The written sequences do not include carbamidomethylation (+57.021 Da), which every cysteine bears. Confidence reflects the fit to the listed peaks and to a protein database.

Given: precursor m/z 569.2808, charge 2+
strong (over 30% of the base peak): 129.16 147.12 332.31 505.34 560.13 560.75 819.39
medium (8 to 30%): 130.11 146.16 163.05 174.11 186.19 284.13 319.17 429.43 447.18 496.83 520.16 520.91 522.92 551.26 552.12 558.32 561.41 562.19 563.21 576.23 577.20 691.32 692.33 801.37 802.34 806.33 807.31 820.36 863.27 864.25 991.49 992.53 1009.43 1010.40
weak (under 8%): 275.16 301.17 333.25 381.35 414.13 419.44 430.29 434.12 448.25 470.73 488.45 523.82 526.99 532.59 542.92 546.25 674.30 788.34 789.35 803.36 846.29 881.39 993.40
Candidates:
1) KW[Trp->Kynurenin]QDEDGKK (90%)
Mods: oxidation to kynurenine on W2
Error: +0.7 ppm
Share of listed intensity explained: 59%
Bonds covered: 6 of 8
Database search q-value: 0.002
Neutral mass: 1136.547 Da
Order taken from the database: Q3-D4, E5-D6
Peak assignments:
129.16 y1-H2O
147.12 y1
275.16 y2
301.17 b2-H2O
319.17 b2
332.31 y3
447.18 b3 or y4
505.34 y8(2+)
558.32 y5-H2O
560.75 parent-H2O(2+)
576.23 y5
691.32 y6 or b5
788.34 b6-H2O
789.35 b6-NH3
801.37 y7-H2O
802.34 y7-NH3
803.36 y7-NH3 13C
806.33 b6
807.31 b6 13C
819.39 y7
820.36 y7 13C
846.29 b7-NH3
863.27 b7
864.25 b7 13C
991.49 b8
1009.43 y8
1010.40 y8 13C

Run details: Digestion: trypsin. The fragmentation method was HCD. The fragment scans are low resolution (about ±0.5 m/z).